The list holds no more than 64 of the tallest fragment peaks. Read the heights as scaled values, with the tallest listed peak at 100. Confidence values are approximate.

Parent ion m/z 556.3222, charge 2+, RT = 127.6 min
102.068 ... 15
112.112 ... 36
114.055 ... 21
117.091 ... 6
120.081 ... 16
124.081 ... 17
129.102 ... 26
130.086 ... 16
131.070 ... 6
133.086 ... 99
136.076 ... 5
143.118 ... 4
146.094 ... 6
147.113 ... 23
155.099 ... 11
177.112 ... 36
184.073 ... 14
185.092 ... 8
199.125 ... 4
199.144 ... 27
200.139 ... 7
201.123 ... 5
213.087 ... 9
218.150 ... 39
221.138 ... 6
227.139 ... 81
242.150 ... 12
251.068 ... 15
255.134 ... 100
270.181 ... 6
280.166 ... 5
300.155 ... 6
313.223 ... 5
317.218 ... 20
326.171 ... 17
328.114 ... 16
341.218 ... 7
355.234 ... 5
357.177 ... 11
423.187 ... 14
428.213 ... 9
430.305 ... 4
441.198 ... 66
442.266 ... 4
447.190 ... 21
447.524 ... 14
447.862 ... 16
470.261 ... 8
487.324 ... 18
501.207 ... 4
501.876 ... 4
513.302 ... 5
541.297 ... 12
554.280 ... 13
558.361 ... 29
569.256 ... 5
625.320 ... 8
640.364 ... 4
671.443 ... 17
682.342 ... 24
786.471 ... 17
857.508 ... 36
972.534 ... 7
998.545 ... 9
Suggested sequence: [Delta:H(2)C(2)]-IDADLAGLVAK
Estimated confidence: 0.90
Next best: -
Modified residues: an acetaldehyde adduct on the N-terminus; Calculated monoisotopic mass: 1110.6285 Da; Precursor error: +1.2 ppm; Explained intensity: 59%; Organism: Chlorella vulgaris; Neutral mass: 1110.630 Da; Order taken from the database: none
What each peak is:
112.11,a1
129.10,y1-H2O
130.09,y1-NH3
147.11,y1
200.14,y2-H2O
201.12,y2-NH3
218.15,y2
227.14,a2
242.15,int LAG
255.13,b2
270.18,int GLV
300.16,int ADL
317.22,y3
326.17,b3
341.22,int AGLV
355.23,int LAGL
357.18,int DLAG
423.19,b4-H2O
430.31,y4
441.20,b4
487.32,y5
554.28,b5
558.36,y6
625.32,b6
671.44,y7
682.34,b7
786.47,y8
857.51,y9
972.53,y10

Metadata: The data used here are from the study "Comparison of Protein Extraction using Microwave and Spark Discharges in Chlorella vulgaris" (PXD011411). The material is from Chlorella vulgaris. For digestion, trypsin was used. Precursors were fragmented using HCD; instrument: Q Exactive.